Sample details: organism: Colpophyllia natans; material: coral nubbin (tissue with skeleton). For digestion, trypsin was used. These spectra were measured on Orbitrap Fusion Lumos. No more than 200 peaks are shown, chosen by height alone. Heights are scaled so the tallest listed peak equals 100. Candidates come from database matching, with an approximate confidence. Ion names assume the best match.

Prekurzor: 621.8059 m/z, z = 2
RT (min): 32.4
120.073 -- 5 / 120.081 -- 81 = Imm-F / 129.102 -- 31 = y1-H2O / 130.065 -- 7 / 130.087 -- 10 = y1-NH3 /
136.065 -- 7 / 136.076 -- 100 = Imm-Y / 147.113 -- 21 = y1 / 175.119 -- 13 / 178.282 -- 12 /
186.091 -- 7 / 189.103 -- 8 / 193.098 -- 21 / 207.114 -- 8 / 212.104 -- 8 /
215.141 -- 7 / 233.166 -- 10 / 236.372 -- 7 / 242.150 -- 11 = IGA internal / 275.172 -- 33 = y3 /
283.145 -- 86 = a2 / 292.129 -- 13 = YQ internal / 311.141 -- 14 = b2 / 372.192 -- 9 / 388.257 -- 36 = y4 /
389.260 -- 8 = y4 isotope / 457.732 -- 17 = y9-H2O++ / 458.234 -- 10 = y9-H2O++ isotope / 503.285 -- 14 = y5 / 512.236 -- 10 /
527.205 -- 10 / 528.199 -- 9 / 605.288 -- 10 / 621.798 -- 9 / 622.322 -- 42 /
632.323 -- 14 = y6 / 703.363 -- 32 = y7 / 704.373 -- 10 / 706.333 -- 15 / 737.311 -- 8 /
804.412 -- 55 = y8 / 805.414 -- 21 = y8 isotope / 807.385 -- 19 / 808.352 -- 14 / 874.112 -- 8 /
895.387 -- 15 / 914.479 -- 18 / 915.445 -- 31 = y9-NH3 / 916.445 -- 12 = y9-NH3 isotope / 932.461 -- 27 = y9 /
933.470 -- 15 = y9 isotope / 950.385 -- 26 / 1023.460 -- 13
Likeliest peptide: FYQTAEDIGAK
Match probability: 0.99
Mods: none; Molecular formula: C56H83N13O19; Explained intensity: 65%; Cleavages seen: 8 of 10; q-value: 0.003; Observed mass: 1241.597 Da